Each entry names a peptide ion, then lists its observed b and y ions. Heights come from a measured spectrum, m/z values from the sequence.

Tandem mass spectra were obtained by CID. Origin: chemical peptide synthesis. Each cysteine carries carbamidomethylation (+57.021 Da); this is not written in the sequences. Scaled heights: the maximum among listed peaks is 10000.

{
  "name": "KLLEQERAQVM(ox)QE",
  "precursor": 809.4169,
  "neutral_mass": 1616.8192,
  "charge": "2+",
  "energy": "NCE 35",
  "mz_array": [276.1190,423.1544,484.3130,522.2228,548.8091,598.3433,632.2853,671.8610,721.3185,735.8903,741.4141,745.3694,877.4196,897.5153,968.5524,1006.4622,1096.6110,1134.5208,1195.6793,1263.5634,1342.7147,1376.6475,1489.7316],
  "intensity_array": [1666,3333,1111,1111,555,2778,1111,5557,1666,8887,1666,2778,3333,2222,2778,2222,6113,2778,10000,2778,2222,2778,1111],
  "ion": ["y2","y3","b4","y4","b9^2+","b10^2+","y10^2+","b11^2+","y6","b12^2+","b6","y12^2+","y7","b7","b8","y8","b9","y9","b10","y10","b11","y11","y12"]
}

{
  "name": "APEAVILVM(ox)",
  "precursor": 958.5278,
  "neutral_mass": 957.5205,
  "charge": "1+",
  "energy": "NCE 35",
  "mz_array": [298.1397,369.1768,378.2057,468.2453,491.2898,581.3293,590.3582,694.4134,793.4818,887.4907],
  "intensity_array": [700,500,200,1700,800,4399,100,6602,10000,200],
  "ion": ["b3","b4","y3","b5","y4","b6","y5","b7","b8","y8"]
}

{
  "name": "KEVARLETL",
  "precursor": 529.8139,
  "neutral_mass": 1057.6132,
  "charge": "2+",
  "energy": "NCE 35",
  "mz_array": [233.1496,258.1448,357.2133,413.7427,428.2504,464.2665,465.7664,584.3515,631.3774,697.4355,702.4145,801.4828,826.4781,927.5258,930.5255],
  "intensity_array": [1000,400,400,1600,200,10000,300,400,600,300,1899,5498,1200,100,6802],
  "ion": ["y2","b2","b3","b7^2+","b4","b8^2+","y8^2+","b5","y5","b6","y6","y7","b7","b8","y8"]
}